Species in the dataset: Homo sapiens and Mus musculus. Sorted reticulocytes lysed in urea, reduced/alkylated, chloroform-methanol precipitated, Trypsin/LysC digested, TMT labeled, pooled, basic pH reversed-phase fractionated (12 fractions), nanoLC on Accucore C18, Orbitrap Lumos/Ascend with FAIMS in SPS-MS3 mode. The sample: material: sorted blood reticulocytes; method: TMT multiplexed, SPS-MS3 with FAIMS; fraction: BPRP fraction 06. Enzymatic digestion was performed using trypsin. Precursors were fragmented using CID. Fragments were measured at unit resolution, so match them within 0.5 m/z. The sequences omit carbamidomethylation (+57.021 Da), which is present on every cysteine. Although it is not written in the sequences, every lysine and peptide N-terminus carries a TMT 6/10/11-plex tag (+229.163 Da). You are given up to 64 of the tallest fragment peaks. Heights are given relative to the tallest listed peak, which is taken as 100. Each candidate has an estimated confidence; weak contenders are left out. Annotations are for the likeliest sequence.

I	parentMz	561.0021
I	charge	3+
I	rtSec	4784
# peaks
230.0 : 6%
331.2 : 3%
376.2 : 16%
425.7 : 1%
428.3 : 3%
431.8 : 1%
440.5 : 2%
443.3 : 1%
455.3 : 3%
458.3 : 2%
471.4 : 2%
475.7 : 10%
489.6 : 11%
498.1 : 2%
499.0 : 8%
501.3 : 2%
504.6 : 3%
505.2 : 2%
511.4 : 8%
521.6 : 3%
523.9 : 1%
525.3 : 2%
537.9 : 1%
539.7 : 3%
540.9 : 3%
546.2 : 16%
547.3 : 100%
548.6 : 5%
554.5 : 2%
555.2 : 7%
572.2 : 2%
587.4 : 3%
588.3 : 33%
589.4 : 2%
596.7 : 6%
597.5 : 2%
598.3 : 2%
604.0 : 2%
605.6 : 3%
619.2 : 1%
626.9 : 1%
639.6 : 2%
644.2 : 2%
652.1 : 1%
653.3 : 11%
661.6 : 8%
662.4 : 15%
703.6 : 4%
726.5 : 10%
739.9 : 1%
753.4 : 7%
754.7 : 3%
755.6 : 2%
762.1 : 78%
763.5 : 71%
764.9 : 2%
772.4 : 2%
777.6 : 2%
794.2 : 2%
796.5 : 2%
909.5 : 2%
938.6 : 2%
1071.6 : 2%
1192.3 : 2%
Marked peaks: 331.2 -> a1, 376.2 -> y1, 455.3 -> y6++, 489.6 -> y2, 546.2 -> y8-H2O++, 547.3 -> b8++, 588.3 -> y3, 589.4 -> y3 isotope, 596.7 -> b9++, 653.3 -> b10++, 662.4 -> y10++
Peptide: EVNTVLADVIK with a sodium ion in place of a proton (+21.982 Da); the site is not settled
Confidence in the match: 0.90
Alternative assignments: none found